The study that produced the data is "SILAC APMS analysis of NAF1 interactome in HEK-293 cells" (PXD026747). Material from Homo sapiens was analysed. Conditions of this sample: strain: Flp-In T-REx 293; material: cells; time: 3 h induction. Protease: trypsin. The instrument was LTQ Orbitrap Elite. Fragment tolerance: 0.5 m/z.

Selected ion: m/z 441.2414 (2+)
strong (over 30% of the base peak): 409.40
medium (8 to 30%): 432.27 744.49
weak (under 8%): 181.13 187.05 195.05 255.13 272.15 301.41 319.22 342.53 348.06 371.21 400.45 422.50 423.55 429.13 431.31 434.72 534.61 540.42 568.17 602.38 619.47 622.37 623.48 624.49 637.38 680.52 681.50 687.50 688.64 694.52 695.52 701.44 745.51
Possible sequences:
- HGM(ox)FLVR(+6)	99%
Modified residues: oxidation on M3 and a heavy SILAC label on R7 | Elemental formula: C33[13C]6H62N12O9S | Calculated monoisotopic mass: 880.4685 Da | Explained intensity: 24% | Bond coverage: 5 of 6 | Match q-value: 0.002 | From protein: Crk-like protein (CRKL, P46109) | Taxon: Homo sapiens | Order not fixed by the main ion series: F4-L5
Peak assignments: 432.27 -> p-H2O++ | 744.49 -> y(6) | 687.50 -> y(5) | 195.05 -> b(2) | 181.13 -> y(1) | 540.42 -> y(4) | 701.44 -> b(6) | 745.51 -> y(6) iso1 | 602.38 -> b(5) | 688.64 -> y(5) iso1